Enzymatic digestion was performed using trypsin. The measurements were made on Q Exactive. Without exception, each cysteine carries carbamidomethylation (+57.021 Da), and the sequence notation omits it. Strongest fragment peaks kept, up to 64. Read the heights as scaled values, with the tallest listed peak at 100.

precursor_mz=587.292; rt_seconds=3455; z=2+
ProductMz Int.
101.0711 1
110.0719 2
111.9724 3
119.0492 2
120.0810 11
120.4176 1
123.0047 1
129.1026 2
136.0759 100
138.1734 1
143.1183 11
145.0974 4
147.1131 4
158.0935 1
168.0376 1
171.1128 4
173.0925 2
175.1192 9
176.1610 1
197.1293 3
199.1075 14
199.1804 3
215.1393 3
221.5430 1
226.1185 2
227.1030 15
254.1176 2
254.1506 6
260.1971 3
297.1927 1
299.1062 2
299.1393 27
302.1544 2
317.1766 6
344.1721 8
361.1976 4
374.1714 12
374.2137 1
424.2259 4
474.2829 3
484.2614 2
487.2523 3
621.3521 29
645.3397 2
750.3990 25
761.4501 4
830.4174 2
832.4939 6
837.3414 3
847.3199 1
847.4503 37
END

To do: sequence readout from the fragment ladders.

Precursor (2+) at m/z 587.292: neutral mass 1172.569 Da.

y series from the C-terminal end, starting value H2O + H+ (19.018):
y1 175.1192: +156.1014 = R
y2 361.1976: +186.0784 = W
y3 474.2829: +113.0853 = L/I
y4 621.3521: +147.0692 = F
y5 750.3990: +129.0469 = E
y6 847.4503: +97.0513 = P
Delta mass, final y ion to intact peptide (MH+): 326.13 = maybe Y + Y

These singly charged ions give only part of the sequence: (326.13 Da)PEFLWR. Read L as L or I.

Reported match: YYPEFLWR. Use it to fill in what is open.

- YY: calculated 326.127, observed 326.13
The whole peptide comes to 1172.565 Da, against 1172.569 measured.

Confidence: high
Interpreted peaks: imm. F at 120.0810, imm. Y at 136.0759, y1-NH3 at 158.0935, y1 at 175.1192, PE-CO internal at 199.1075, PE internal at 227.1030, a2 at 299.1393, y2-NH3 at 344.1721, y2 at 361.1976, PEF internal at 374.1714, y6++ at 424.2259, y3 at 474.2829, PEFL internal at 487.2523, y4 at 621.3521, y5 at 750.3990, y6-NH3 at 830.4174, y6 at 847.4503